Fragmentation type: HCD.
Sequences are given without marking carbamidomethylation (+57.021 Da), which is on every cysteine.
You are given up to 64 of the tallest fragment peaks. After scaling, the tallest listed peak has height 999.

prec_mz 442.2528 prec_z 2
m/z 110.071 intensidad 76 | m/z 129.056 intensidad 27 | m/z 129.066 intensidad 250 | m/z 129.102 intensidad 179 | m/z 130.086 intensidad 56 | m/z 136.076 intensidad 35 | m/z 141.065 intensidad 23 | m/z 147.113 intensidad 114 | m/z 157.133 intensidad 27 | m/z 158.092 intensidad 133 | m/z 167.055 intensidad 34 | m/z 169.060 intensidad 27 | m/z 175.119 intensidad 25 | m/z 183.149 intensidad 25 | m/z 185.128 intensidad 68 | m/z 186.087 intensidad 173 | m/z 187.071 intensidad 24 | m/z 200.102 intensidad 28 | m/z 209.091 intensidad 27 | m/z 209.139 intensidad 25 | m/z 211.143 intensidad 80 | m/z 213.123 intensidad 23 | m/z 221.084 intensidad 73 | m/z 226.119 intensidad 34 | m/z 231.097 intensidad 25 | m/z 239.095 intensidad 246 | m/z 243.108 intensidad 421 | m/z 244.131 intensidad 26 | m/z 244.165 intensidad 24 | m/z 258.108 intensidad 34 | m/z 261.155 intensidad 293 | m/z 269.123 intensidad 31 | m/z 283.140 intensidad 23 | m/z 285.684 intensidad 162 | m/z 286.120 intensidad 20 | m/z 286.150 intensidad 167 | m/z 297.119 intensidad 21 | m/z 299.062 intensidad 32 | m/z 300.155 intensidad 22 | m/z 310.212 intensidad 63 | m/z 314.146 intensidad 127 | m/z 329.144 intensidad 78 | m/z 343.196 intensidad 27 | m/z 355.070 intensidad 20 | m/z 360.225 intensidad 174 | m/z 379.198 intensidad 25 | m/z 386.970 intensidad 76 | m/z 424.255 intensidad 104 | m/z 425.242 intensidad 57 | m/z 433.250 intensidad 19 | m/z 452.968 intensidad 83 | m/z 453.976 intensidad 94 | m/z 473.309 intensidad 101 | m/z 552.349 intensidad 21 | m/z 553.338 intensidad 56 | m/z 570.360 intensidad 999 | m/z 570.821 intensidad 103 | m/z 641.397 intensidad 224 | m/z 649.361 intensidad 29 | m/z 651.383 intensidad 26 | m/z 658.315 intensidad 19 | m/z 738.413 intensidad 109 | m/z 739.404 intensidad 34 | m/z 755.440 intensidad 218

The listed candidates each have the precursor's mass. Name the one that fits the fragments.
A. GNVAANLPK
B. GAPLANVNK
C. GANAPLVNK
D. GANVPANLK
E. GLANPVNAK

Option C. The b and y ion matches total 2 for A, 6 for B, 11 for C, 5 for D and 1 for E.

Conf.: 0.99
Peaks accounted for:
  129.066 b2
  129.102 y1-H2O
  130.086 y1-NH3
  147.113 y1
  158.092 internal AN-CO
  183.149 internal PL-CO
  186.087 internal AN
  211.143 internal PL
  243.108 b3
  244.131 y2-NH3
  261.155 y2
  283.140 internal NAP
  285.684 y5^2
  286.150 a4
  297.119 b4-NH3
  310.212 internal PLV
  314.146 b4
  343.196 y3-NH3
  360.225 y3
  424.255 internal PLVN
  433.250 precursor-H2O^2
  473.309 y4
  553.338 y5-NH3
  570.360 y5
  641.397 y6
  738.413 y7-NH3
  755.440 y7